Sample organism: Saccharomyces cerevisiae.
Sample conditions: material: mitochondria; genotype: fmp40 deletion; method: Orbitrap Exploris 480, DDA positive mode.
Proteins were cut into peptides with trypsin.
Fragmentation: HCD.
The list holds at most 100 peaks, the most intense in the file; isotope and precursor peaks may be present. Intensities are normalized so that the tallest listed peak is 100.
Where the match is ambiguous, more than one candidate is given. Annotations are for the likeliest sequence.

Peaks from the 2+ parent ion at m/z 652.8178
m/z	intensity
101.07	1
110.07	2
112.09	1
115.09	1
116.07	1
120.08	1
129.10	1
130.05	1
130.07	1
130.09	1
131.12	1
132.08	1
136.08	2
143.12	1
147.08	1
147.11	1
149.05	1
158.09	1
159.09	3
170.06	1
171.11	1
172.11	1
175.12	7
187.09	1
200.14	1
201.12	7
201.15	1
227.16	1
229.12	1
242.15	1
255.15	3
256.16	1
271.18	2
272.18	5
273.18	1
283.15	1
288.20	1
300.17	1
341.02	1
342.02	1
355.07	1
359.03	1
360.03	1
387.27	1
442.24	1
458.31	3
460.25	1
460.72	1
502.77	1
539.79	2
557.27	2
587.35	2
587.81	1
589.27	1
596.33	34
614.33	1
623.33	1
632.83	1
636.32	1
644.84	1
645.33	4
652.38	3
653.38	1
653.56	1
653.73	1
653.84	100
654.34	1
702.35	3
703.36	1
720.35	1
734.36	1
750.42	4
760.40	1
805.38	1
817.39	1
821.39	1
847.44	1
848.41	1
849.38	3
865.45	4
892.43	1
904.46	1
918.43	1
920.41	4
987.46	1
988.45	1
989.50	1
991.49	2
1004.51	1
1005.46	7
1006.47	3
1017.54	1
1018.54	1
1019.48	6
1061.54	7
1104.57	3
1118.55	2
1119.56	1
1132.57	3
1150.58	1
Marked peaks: 147.08 -> y1, 589.27 -> y5, 702.35 -> y6, 817.39 -> y7, 918.43 -> y8, 1005.46 -> y9, 1118.55 -> y10, 300.17 -> b2, 130.05 -> y1-17, 987.46 -> y9-18, 272.18 -> a2, 101.07 -> imm(Q), 112.09 -> imm(R-17), 159.09 -> imm(W), 273.18 -> a2 isotope, 703.36 -> y6 isotope, 1006.47 -> y9 isotope, 1119.56 -> y10 isotope
Peptide call: WLSTDLRDGNQ
Estimated confidence: strong
Next best: nothing close
Modifications: none | Calculated mass: 1303.6157 Da | Precursor error: +4.1 ppm | Share of listed intensity explained: 11% | Bonds covered: 7 of 10 | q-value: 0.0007 | Residues the ladder does not order: R7-N10